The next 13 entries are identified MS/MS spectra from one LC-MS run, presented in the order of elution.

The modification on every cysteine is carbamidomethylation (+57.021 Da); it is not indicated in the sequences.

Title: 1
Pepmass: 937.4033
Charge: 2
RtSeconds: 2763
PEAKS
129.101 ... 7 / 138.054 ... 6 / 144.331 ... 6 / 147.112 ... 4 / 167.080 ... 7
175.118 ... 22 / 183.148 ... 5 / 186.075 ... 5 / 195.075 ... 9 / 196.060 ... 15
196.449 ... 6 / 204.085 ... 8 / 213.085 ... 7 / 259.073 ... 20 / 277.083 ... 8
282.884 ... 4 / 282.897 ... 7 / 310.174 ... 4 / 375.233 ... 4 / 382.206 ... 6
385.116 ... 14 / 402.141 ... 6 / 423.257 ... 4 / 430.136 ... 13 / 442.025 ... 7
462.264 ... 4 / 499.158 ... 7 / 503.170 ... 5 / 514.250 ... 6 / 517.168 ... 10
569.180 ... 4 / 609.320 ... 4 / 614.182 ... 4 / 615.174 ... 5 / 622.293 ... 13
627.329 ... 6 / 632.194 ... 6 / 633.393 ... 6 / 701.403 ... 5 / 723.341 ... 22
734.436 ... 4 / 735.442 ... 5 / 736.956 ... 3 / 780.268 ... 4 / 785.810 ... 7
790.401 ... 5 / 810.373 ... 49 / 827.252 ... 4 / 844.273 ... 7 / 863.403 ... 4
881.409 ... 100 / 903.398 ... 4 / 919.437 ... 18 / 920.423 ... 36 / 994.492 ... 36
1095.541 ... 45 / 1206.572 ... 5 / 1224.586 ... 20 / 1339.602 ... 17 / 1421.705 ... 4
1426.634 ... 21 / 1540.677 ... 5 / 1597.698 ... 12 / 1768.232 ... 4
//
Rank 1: EM(ox)GNSDETIASTCSTVR 0.99
Fragment matches: y1 = 175.118, b2-CH4SO = 213.085, b2-H2O = 259.073, b2 = 277.083, y3 = 375.233, b4-H2O = 430.136, y4 = 462.264, b5-H2O = 517.168, y5 = 622.293, b6-H2O = 632.194, y6 = 723.341, y7 = 810.373, y8-H2O = 863.403, y8 = 881.409, y9 = 994.492, y10 = 1095.541, y11-H2O = 1206.572, y11 = 1224.586, y12 = 1339.602, y13 = 1426.634, y14 = 1540.677, y15 = 1597.698

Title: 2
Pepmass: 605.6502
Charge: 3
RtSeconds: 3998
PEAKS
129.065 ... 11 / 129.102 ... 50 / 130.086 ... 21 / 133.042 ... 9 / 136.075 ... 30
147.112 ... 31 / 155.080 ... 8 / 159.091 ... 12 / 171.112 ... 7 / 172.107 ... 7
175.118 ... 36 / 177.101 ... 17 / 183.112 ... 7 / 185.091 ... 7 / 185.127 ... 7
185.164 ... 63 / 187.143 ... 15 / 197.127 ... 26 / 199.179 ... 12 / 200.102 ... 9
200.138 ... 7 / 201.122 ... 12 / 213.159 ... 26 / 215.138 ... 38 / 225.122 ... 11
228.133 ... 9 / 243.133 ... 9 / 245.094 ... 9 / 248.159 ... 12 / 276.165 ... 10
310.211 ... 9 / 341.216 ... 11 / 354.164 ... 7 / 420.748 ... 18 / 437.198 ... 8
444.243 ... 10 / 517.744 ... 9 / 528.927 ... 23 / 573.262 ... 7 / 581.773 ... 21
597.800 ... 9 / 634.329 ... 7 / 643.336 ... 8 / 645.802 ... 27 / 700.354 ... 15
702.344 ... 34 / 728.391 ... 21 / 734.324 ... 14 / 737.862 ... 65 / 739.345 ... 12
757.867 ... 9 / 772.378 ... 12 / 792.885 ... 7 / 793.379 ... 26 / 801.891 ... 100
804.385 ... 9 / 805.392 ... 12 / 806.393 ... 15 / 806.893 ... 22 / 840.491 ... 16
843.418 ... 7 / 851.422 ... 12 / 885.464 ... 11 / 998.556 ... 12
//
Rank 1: LVQALQQSGRPAEMMR 0.99
Fragment matches: internal QA-CO = 172.107, y1 = 175.118, internal AL = 185.127, a2 = 185.164, internal QA = 200.102, internal VQ-CO = 200.138, b2 = 213.159, internal VQ = 228.133, b3 = 341.216, y3 = 437.198, y9++ = 517.744, y10-NH3++ = 573.262, y10++ = 581.773, y11++ = 645.802, y12++ = 702.344, y6 = 734.324, y13++ = 737.862, y14-H2O++ = 792.885, y14-NH3++ = 793.379, y14++ = 801.891, y15++ = 851.422

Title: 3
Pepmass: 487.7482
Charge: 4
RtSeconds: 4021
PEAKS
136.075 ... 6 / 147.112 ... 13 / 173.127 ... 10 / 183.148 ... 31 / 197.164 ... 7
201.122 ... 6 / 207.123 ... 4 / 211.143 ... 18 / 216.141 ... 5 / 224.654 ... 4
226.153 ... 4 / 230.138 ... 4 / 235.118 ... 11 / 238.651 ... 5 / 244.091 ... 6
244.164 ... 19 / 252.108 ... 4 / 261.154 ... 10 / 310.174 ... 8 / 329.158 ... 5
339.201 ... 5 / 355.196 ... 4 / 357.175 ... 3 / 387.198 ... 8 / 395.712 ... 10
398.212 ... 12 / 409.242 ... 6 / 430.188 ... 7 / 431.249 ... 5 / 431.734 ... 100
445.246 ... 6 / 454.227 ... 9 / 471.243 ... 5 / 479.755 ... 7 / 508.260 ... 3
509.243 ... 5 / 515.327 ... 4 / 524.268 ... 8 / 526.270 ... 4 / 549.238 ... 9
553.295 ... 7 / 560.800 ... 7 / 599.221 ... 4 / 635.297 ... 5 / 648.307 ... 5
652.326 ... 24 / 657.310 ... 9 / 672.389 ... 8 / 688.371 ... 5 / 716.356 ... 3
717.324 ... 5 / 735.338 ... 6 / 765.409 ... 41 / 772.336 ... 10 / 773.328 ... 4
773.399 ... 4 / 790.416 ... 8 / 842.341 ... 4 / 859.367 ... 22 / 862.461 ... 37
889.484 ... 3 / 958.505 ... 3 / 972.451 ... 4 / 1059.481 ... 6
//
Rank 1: KLPHAGGEVSLSDMQHNK 0.99
Fragment matches: y1 = 147.112, b4-NH3++ = 230.138, b4++ = 238.651, internal GGE = 244.091, y2 = 261.154, y5++ = 329.158, b8-NH3++ = 387.198, b8++ = 395.712, y3 = 398.212, y7++ = 430.188, b9++ = 445.246, b10-H2O++ = 479.755, y4-H2O = 508.260, y4-NH3 = 509.243, y4 = 526.270, internal PHAGGE = 549.238, y11-H2O++ = 635.297, y5 = 657.310, y6 = 772.336, b8 = 790.416, y7-NH3 = 842.341, y7 = 859.367, b9 = 889.484, b10-H2O = 958.505, y8 = 972.451, y9 = 1059.481

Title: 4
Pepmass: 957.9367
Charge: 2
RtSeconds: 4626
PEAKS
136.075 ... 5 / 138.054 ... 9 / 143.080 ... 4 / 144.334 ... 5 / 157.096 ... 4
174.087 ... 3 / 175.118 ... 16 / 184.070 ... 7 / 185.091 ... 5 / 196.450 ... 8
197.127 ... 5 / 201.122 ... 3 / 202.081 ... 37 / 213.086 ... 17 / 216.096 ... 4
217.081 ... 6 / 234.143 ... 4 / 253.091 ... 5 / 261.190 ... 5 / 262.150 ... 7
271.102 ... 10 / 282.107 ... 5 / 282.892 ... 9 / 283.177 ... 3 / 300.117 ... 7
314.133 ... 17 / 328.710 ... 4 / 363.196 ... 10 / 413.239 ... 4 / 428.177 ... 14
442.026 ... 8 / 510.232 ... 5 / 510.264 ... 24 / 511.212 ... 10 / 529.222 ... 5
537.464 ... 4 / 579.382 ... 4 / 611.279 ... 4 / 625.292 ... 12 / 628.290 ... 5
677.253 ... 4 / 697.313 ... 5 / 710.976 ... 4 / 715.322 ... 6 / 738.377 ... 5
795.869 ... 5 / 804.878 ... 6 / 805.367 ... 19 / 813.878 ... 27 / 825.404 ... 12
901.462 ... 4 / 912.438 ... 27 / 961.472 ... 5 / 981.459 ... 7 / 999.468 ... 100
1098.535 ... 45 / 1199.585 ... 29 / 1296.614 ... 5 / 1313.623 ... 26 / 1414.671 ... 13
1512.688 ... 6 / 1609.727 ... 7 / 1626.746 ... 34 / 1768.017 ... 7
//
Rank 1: NSSPDTNTVSSSLDFTSR 0.99
Fragment matches: internal SP-CO = 157.096, a2 = 174.087, y1 = 175.118, b2-H2O = 184.070, internal SP = 185.091, internal TV = 201.122, b2 = 202.081, internal PD = 213.086, internal TN = 216.096, internal DT = 217.081, y2 = 262.150, b3-H2O = 271.102, internal SPD-H2O = 282.107, internal SPD = 300.117, internal PDT = 314.133, y3 = 363.196, internal PDTN = 428.177, y4 = 510.264, internal PDTNT = 529.222, y5 = 625.292, internal PDTNTV = 628.290, y6 = 738.377, y15-H2O++ = 804.878, y15-NH3++ = 805.367, y15++ = 813.878, y7 = 825.404, y8 = 912.438, y9-H2O = 981.459, y9 = 999.468, y10 = 1098.535, y11 = 1199.585, y12 = 1313.623, y13 = 1414.671, y15-NH3 = 1609.727, y15 = 1626.746

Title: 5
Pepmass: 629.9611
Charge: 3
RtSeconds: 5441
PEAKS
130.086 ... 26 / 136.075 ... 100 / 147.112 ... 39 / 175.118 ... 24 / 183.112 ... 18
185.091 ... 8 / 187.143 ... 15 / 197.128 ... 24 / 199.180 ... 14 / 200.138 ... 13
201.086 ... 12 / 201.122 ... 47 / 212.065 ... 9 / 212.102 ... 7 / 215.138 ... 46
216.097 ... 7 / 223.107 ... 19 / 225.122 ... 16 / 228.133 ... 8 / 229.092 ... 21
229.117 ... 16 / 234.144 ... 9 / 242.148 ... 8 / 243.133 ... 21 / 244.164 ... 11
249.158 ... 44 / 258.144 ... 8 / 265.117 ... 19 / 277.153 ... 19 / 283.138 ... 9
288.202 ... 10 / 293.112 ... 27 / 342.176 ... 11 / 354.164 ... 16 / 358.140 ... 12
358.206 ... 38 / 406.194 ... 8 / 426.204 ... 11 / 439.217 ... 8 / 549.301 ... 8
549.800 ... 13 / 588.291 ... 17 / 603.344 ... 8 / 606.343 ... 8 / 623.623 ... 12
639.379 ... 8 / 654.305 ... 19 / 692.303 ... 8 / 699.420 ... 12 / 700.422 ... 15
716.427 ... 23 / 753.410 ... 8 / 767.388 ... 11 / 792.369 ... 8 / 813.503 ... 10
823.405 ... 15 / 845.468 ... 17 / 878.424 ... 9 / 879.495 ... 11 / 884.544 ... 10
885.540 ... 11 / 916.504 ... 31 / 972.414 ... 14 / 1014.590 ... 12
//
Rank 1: YLEVGGDEFDEEVMKK 0.90
Fragment matches: y1-NH3 = 130.086, imm(Y) = 136.075, y1 = 147.112, a2 = 249.158, b2 = 277.153, b3 = 406.194, y12++ = 692.303, y7 = 878.424

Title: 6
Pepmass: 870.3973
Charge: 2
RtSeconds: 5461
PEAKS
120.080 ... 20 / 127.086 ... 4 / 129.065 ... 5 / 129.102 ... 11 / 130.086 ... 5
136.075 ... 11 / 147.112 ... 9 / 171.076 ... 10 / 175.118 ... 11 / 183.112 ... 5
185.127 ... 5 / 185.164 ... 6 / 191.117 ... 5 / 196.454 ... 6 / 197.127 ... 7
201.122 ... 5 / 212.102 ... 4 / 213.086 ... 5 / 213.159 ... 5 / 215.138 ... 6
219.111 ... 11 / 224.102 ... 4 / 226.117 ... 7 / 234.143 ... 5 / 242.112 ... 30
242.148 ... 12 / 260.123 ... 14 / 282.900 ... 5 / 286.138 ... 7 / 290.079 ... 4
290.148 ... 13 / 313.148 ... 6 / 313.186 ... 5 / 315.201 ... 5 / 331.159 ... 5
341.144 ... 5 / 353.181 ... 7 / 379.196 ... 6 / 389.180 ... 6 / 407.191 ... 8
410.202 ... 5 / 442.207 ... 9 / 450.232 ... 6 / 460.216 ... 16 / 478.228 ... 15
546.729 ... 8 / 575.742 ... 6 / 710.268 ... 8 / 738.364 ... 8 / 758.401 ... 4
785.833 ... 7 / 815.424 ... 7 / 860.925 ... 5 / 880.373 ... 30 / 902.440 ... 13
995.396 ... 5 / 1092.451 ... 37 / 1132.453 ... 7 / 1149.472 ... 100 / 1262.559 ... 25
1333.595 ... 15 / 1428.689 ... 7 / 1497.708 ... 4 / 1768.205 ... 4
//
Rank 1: STAFAIGPDGLCCQSR 0.99
Fragment matches: imm(F) = 120.080, b2-H2O = 171.076, y1 = 175.118, internal AI = 185.127, internal AF-CO = 191.117, internal PD = 213.086, internal AF = 219.111, b3-H2O = 242.112, internal AIG = 242.148, b3 = 260.123, internal DGL = 286.138, internal AFA = 290.148, a4 = 379.196, b4-H2O = 389.180, b4 = 407.191, a5 = 450.232, b5-H2O = 460.216, b5 = 478.228, y9++ = 546.729, y5 = 710.268, y7 = 880.373, y8 = 995.396, y9 = 1092.451, y10-NH3 = 1132.453, y10 = 1149.472, y11 = 1262.559, y12 = 1333.595

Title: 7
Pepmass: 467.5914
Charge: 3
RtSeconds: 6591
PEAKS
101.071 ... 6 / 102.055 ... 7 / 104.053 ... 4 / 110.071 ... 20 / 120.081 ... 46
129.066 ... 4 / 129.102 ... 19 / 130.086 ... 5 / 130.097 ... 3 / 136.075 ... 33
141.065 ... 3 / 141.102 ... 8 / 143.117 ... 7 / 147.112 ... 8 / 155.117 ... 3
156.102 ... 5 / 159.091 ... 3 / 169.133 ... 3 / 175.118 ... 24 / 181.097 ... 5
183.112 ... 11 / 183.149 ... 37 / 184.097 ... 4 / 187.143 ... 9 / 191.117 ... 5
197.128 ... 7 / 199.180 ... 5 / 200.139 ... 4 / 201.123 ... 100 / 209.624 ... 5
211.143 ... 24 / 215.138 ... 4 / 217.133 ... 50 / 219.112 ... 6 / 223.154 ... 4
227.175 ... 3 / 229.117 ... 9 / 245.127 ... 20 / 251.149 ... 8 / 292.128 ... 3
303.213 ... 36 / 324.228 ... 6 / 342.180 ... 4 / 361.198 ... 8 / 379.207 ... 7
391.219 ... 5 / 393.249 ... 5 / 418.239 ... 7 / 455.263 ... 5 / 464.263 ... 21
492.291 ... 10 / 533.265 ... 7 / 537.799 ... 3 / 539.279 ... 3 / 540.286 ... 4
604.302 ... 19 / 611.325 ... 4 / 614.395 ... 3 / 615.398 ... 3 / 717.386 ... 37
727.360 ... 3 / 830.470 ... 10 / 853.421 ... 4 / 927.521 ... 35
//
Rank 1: DLPFPIIADDKR as its M+1 isotope 0.90
Fragment matches: imm(F) = 120.081, y1 = 175.118, internal LP-CO = 183.149, internal II-CO = 199.180, a2 = 201.123, y3++ = 209.624, internal LP = 211.143, internal PF-CO = 217.133, internal II = 227.175, b2 = 229.117, internal PF = 245.127, y2 = 303.213, internal PII = 324.228, internal PFP = 342.180, y10+++ = 391.219, y3 = 418.239, y8-H2O++ = 455.263, y8++ = 464.263, y4 = 533.265, y9++ = 537.799, y5 = 604.302, y6 = 717.386, y7 = 830.470, y8 = 927.521

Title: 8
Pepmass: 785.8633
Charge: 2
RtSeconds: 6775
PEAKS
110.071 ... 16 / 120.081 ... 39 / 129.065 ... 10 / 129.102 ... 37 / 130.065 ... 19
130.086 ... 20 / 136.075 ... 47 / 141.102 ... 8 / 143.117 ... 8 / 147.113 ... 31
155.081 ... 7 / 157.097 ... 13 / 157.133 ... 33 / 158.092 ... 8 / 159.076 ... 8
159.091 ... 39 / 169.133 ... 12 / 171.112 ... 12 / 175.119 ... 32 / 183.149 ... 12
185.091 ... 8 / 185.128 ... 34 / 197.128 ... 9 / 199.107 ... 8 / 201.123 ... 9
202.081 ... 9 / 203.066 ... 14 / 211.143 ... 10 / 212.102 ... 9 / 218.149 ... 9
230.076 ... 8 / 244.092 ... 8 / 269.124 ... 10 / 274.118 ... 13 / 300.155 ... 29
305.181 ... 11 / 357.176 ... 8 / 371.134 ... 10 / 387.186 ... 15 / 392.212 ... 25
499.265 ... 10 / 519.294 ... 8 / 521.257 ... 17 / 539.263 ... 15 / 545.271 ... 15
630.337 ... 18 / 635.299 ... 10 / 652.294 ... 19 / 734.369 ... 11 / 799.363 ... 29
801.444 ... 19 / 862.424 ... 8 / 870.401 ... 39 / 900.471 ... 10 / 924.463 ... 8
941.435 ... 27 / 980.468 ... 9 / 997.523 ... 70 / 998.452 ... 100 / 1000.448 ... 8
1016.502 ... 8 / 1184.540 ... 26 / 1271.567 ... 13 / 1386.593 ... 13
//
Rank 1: LADSWGAAFMESSAK 0.99
Fragment matches: imm(F) = 120.081, internal GA = 129.065, y1-H2O = 129.102, y1-NH3 = 130.086, y1 = 147.113, a2 = 157.133, internal SA = 159.076, imm(W) = 159.091, b2 = 185.128, y2-NH3 = 201.123, internal DS = 203.066, y2 = 218.149, internal SW = 274.118, b3 = 300.155, y3 = 305.181, b4 = 387.186, y4 = 392.212, y5 = 521.257, y6 = 652.294, y7 = 799.363, y8 = 870.401, y9 = 941.435, y10 = 998.452, y11 = 1184.540, y12 = 1271.567, y13 = 1386.593

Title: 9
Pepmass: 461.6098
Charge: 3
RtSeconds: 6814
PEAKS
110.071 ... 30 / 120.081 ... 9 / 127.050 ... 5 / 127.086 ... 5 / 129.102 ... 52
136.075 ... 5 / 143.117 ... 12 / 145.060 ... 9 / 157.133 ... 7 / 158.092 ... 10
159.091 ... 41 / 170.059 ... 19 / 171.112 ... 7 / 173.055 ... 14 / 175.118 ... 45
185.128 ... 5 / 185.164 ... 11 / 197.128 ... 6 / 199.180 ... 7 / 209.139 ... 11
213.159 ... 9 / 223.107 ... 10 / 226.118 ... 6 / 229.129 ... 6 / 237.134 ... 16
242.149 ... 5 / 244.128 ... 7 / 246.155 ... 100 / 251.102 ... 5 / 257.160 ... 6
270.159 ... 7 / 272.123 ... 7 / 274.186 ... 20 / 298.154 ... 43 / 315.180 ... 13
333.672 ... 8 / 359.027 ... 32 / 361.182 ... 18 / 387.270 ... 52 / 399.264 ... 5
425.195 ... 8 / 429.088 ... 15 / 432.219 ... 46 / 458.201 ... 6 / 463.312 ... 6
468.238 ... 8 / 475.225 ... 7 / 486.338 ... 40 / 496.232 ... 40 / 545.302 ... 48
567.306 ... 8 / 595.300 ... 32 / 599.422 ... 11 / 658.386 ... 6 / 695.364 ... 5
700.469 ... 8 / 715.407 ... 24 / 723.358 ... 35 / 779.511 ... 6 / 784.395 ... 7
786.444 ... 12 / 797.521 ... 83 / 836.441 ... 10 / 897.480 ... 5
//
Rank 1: DGVWKPTLVLVR 0.99
Fragment matches: a2 = 145.060, y1-NH3 = 158.092, imm(W) = 159.091, b2 = 173.055, y1 = 175.118, a3 = 244.128, y2-NH3 = 257.160, b3 = 272.123, y2 = 274.186, y3 = 387.270, y7++ = 399.264, b4 = 458.201, y8++ = 463.312, y4 = 486.338, y5 = 599.422, y6 = 700.469, y7-H2O = 779.511, b7 = 784.395, y7 = 797.521, b8 = 897.480
Probably co-isolated: HVGMAVAGLLADAR/3 at m/z 460.92, with b2 = 237.134, y2 = 246.155, y3 = 361.182, b4 = 425.195, y4 = 432.219, b5 = 496.232, y5 = 545.302, b6 = 595.300, y6 = 658.386, y7 = 715.407, b8 = 723.358, y8 = 786.444, b9 = 836.441

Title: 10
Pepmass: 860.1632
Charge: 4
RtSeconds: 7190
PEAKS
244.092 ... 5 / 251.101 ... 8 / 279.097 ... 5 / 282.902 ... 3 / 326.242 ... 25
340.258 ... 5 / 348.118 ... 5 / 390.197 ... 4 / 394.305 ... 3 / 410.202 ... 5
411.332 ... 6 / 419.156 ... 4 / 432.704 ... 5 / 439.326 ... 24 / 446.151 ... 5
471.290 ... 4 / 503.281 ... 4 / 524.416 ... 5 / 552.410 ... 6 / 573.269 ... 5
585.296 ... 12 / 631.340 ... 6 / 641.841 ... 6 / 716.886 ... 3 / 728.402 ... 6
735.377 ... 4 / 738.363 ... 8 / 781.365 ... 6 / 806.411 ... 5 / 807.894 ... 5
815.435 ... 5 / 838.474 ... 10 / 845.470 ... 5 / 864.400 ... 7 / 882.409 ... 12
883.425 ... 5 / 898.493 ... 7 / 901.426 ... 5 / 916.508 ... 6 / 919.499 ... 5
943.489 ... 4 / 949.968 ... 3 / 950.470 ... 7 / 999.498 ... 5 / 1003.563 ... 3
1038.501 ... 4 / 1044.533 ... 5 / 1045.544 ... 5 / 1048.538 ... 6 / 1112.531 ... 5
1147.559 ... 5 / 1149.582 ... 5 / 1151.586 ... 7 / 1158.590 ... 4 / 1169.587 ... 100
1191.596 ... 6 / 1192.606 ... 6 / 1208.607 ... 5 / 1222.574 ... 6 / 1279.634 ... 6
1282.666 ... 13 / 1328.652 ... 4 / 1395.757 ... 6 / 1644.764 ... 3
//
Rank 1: VMHELGNTLSDQDVNAVASQHFDAQQVLENK 0.90
Fragment matches: y3 = 390.197, b8-H2O++ = 432.704, y4 = 503.281, b7 = 781.365, y14++ = 807.894, b8-H2O = 864.400, b8 = 882.409, y17++ = 949.968, y17++ 13C = 950.470, y18++ = 999.498, y9 = 1044.533, y9 13C = 1045.544, y20-NH3++ = 1112.531, y10 = 1191.596, y10 13C = 1192.606, y11 = 1328.652
Probably co-isolated: LLVLLPEQSPGTLANR/2 at m/z 861.00, with b3 = 326.242, b4 = 439.326, b5 = 552.410, y7 = 728.402, y8 = 815.435, y9 = 943.489, y11 = 1169.587, y12 = 1282.666, y13 = 1395.757

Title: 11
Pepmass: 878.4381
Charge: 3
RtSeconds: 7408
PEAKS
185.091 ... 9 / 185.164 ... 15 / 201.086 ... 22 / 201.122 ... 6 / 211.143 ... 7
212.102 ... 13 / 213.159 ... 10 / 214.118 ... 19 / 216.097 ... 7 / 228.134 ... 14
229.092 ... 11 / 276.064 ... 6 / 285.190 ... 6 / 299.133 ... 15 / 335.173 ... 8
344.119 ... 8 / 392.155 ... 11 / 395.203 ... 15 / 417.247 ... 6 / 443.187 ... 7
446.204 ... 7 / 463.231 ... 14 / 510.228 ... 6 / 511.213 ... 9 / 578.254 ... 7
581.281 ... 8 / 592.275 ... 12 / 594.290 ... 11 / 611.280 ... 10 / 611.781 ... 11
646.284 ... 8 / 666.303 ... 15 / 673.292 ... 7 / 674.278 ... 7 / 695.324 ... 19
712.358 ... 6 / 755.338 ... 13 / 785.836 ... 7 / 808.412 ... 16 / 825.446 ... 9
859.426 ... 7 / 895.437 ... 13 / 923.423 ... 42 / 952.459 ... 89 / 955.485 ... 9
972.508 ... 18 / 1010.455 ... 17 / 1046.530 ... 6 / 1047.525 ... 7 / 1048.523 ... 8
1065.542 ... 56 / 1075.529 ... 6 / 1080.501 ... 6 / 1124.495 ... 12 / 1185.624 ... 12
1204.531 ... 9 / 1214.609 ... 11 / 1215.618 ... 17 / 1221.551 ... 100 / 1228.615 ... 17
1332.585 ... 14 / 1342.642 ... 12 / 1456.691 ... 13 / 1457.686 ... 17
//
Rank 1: LVGGNDVGIFVGGVQPNSPAYEQGMK 0.99
Fragment matches: internal SP = 185.091, a2 = 185.164, internal PN = 212.102, b2 = 213.159, internal VGG = 214.118, internal VQ = 228.134, internal GGN = 229.092, internal PNS = 299.133, y3 = 335.173, internal GGND = 344.119, internal VGIF = 417.247, y4-NH3 = 446.204, y4 = 463.231, y5 = 592.275, y11++ = 611.280, y11++ 13C = 611.781, internal PAYEQG = 646.284, y12-H2O++ = 666.303, b8-NH3 = 695.324, b8 = 712.358, y6 = 755.338, b9-NH3 = 808.412, b9 = 825.446, y8 = 923.423, y18-H2O++ = 952.459, b10-NH3 = 955.485, b10 = 972.508, y9 = 1010.455, y10 = 1124.495, b13 = 1185.624, y11-NH3 = 1204.531, y11 = 1221.551, y12-NH3 = 1332.585

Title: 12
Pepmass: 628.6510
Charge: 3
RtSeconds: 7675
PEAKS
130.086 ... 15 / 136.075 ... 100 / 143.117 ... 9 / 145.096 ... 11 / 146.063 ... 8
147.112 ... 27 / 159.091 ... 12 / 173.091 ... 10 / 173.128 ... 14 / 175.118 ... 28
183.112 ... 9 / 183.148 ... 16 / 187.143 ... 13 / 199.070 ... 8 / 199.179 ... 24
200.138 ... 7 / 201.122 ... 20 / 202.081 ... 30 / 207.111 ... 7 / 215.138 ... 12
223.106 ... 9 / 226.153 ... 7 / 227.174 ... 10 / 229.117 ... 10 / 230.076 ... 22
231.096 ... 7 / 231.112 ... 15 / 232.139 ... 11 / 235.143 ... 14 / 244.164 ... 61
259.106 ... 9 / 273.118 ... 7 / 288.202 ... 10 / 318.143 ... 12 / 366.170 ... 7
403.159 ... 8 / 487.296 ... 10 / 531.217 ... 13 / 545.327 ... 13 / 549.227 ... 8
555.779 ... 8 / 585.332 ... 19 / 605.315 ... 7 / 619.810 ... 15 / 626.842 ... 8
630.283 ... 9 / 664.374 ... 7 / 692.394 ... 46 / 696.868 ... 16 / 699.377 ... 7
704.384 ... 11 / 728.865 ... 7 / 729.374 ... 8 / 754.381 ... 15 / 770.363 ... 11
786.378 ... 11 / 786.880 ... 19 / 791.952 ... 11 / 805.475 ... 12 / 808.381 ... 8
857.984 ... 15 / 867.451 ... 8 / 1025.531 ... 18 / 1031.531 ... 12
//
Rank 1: QFGSEVTENSIFSTLPK 0.90
Fragment matches: y1-NH3 = 130.086, y1 = 147.112, y2-H2O = 226.153, y2 = 244.164, b2-NH3 = 259.106, b4-NH3 = 403.159, b5-H2O = 531.217, y5 = 545.327, b5 = 549.227, b6-H2O = 630.283, y6 = 692.394, y7 = 805.475

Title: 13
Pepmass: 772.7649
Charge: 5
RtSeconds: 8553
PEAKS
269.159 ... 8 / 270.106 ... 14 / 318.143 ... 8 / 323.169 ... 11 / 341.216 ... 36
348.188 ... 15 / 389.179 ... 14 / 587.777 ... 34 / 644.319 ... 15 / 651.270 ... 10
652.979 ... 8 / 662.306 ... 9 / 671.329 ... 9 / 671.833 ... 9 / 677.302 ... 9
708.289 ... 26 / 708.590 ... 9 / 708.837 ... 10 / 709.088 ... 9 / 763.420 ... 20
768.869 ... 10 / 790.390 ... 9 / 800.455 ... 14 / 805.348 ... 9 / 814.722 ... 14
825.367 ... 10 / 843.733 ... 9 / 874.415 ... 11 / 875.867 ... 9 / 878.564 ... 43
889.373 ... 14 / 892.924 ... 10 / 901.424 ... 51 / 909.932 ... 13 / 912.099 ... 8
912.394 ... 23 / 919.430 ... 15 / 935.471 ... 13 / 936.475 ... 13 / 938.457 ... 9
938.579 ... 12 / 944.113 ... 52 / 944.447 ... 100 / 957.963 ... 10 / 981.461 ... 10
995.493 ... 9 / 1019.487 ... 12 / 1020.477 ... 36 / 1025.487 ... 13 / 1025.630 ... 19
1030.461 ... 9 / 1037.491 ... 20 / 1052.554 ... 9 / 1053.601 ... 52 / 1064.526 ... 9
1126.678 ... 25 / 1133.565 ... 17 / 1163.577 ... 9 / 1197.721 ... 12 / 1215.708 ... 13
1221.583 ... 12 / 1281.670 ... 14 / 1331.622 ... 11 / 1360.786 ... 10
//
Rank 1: GPDFAYGPPQPGFSPMSHGGYQEQHHPGVPQSLISR 0.90
Fragment matches: b3 = 270.106, internal YGP = 318.143, internal PPQ = 323.169, internal AYGP = 389.179, b6 = 651.270, b7 = 708.289, y7 = 800.455, b8 = 805.348, y22+++ = 814.722, y23+++ = 843.733, y16++ = 938.457, y26+++ = 944.113, y26+++ 13C = 944.447, y17-H2O++ = 957.963, y18++ = 995.493, b10 = 1030.461, y10 = 1053.601, y22++ = 1221.583

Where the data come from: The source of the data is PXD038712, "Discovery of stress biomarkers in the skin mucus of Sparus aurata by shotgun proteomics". Species of origin: Sparus aurata. The sample: material: skin mucus; treatment: hypoxia. Cleaved with trypsin. The mass spectrometer used for acquisition was Q Exactive.